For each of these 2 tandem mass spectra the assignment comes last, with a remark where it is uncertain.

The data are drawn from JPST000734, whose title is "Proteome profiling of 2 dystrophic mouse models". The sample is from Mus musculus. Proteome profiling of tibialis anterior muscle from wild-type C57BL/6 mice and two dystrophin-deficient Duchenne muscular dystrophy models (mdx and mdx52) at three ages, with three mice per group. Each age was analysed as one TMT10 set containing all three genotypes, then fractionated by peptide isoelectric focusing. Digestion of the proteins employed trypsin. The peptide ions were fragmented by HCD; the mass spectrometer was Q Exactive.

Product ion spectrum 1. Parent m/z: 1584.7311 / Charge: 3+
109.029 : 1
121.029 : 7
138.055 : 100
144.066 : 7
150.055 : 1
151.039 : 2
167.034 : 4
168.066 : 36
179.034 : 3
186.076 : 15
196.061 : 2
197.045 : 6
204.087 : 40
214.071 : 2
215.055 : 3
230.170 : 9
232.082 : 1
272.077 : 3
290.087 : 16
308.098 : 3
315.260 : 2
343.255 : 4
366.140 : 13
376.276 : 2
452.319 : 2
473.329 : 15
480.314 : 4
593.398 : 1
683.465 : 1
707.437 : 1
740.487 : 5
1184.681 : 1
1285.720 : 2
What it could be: unidentified

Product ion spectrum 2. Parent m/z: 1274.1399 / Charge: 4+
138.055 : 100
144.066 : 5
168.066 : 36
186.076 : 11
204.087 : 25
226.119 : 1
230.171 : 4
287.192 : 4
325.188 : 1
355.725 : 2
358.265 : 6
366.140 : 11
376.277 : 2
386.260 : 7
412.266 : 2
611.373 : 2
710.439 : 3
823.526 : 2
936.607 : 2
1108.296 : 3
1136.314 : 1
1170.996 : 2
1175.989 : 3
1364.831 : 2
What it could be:
1) [+229.1629]-GVPQVLIVITDGESHDAEK[+229.1629]LNTTAK[+229.1629], glycosylated (about 1769 Da of glycan, composition uncertain), taking the precursor as the M+2 isotope peak - 90%
Peak identities: 138.055 is oxonium HexNAc fragment | 144.066 is oxonium HexNAc fragment | 168.066 is oxonium HexNAc-2H2O | 186.076 is oxonium HexNAc-H2O | 204.087 is oxonium HexNAc | 226.119 is int PQ | 230.171 is intact tag | 287.192 is b1 | 325.188 is int VPQ | 358.265 is a2 | 366.140 is oxonium HexHexNAc | 376.277 is y1 | 386.260 is b2 | 611.373 is b4 | 710.439 is b5 | 823.526 is b6 | 936.607 is b7 | 1108.296 is Y0+++ | 1175.989 is Y1+++ | 1364.831 is b11